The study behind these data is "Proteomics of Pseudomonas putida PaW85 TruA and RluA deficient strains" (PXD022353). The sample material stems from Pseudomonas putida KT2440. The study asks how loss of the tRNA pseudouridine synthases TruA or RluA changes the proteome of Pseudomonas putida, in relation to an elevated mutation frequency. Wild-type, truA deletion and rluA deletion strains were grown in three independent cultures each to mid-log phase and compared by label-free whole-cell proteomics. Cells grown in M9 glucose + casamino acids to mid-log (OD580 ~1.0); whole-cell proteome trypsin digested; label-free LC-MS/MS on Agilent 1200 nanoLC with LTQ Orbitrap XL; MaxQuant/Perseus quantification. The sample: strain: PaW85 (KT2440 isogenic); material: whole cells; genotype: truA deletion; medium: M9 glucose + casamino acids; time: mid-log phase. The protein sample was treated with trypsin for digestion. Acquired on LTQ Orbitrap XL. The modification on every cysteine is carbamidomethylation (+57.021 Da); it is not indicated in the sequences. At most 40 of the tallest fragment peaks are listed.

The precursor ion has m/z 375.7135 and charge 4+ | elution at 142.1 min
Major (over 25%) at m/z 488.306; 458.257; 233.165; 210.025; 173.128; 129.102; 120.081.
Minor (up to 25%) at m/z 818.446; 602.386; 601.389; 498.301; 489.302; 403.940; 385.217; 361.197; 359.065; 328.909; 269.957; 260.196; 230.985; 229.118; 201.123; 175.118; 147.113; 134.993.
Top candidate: SLRLDPSEIKWR
Conf.: 99%
Modifications: none | Calculated monoisotopic mass: 1498.8256 Da | Matched intensity: 29% | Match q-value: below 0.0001 | Protein: CheW domain protein (PP_4333, Q88EW9) | Taxon: Pseudomonas putida | Neutral mass: 1498.825 Da | Residues whose order the peaks leave open: S1-L2, R3-D5
Annotation: 173.128 (a2) | 175.118 (y1) | 201.123 (b2) | 361.197 (y2) | 385.217 (b7^2+) | 458.257 (y7^2+) | 489.302 (y3) | 498.301 (internal LRLD) | 602.386 (y4) | 818.446 (y6)